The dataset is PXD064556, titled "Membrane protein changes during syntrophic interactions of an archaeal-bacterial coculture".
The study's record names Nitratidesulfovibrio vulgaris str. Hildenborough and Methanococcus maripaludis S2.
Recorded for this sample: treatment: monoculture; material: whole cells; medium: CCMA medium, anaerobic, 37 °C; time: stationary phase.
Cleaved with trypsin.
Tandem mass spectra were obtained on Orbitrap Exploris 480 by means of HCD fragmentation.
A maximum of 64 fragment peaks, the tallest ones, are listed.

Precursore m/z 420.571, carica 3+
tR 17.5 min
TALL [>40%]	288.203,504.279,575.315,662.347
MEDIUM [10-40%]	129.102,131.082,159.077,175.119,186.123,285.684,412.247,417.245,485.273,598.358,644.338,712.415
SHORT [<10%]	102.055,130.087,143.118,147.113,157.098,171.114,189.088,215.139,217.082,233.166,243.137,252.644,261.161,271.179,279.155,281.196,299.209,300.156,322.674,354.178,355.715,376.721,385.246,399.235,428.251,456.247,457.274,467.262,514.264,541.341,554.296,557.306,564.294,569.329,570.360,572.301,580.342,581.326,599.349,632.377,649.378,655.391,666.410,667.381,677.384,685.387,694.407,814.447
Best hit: GKIEGLSASEIR
Chance of being right: 99%
Elemental formula: C53H94N16O19 | Calculated mass: 1258.6881 Da | Residues the ladder does not order: G1-K2
Fragment matches:
m/z 102.055: immonium E
m/z 131.082: internal SA-CO
m/z 143.118: internal GL-CO
m/z 159.077: internal SA
m/z 171.114: internal GL
m/z 175.119: y1
m/z 186.123: b2
m/z 189.088: internal SE-CO
m/z 217.082: internal SE
m/z 243.137: b5^2
m/z 252.644: y4^2
m/z 271.179: y2-NH3
m/z 279.155: y5-H2O^2
m/z 281.196: b3-H2O
m/z 288.203: y2
m/z 299.209: b3
m/z 300.156: internal IEG
m/z 322.674: y6-H2O^2
m/z 399.235: y3-H2O
m/z 417.245: y3
m/z 428.251: b4
m/z 467.262: b5-H2O
m/z 485.273: b5
m/z 504.279: y4
m/z 557.306: y5-H2O
m/z 570.360: a6
m/z 575.315: y5
m/z 580.342: b6-H2O
m/z 581.326: b6-NH3
m/z 598.358: b6
m/z 644.338: y6-H2O
m/z 662.347: y6
m/z 667.381: b7-H2O
m/z 685.387: b7
m/z 814.447: y8-H2O